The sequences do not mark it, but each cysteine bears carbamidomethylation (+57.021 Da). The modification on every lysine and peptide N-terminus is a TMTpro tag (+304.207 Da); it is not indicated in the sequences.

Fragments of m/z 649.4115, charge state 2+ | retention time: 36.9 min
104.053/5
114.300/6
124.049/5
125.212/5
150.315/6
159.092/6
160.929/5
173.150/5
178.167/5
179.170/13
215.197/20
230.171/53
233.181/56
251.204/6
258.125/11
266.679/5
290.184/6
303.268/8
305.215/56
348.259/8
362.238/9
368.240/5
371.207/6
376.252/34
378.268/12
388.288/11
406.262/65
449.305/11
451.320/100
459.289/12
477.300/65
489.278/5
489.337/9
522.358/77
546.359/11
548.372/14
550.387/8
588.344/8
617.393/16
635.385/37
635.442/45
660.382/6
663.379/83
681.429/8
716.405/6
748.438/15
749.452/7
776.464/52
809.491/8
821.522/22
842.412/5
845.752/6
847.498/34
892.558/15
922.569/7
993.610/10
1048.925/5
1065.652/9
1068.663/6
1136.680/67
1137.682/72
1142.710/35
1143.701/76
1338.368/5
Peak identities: 104.053: immonium M | 305.215: cleaved tag | 348.259: a1 | 376.252: b1 | 451.320: y1 | 489.337: b2 | 546.359: b3 | 550.387: y2 | 617.393: b4 | 681.429: y3 | 748.438: b5 | 809.491: y5 | 847.498: b6 | 922.569: y6
Call: ALGAMVK - firm, 99%
Modifications: only the fixed ones; Theoretical neutral mass: 1296.8085 Da; Precursor mass error: -0.0 ppm; Matched intensity: 23%; Bond coverage: 6 of 6; Source protein: Stalled ribosome sensor GCN1 (GCN1, Q92616); Taxon: Homo sapiens; Order taken from the database: none

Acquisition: Sampled organism(s): Homo sapiens. Recorded for this sample: material: cells; health: childhood B cell precursor acute lymphoblastic leukemia; extract: soluble protein after heat treatment; fraction: 56. Proteolysis: trypsin. Instrument: Q Exactive HF, HCD.